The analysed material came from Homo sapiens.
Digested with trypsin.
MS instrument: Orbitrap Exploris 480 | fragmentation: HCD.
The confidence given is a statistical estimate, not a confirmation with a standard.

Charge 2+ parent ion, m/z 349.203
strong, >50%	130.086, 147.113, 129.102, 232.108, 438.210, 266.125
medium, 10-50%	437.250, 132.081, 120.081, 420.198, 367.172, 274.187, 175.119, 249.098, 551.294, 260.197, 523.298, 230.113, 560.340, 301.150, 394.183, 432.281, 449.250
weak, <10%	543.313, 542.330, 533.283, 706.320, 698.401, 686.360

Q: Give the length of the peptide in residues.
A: 7 residues.

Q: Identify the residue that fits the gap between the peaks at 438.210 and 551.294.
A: Gap of 113.084 observed, consistent with residue mass 113.084 for leucine or isoleucine (L/I).

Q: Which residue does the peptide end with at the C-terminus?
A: Lysine, symbol K.

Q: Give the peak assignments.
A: 129.102 = y1-H2O | 130.086 = y1-NH3 | 147.113 = y1 | 230.113 = int. AGT | 260.197 = y2 | 266.125 = b3 | 301.150 = int. AGTA | 367.172 = b4 | 420.198 = b5-H2O | 432.281 = y4 | 438.210 = b5 | 523.298 = a6 | 533.283 = b6-H2O | 542.330 = y6-H2O | 543.313 = y6-NH3 | 551.294 = b6 | 560.340 = y6

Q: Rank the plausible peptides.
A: HAGTALK (prob. 0.98)

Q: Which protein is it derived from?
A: Trifunctional purine biosynthetic protein adenosine-3 (GART, P22102), residues 369 to 375.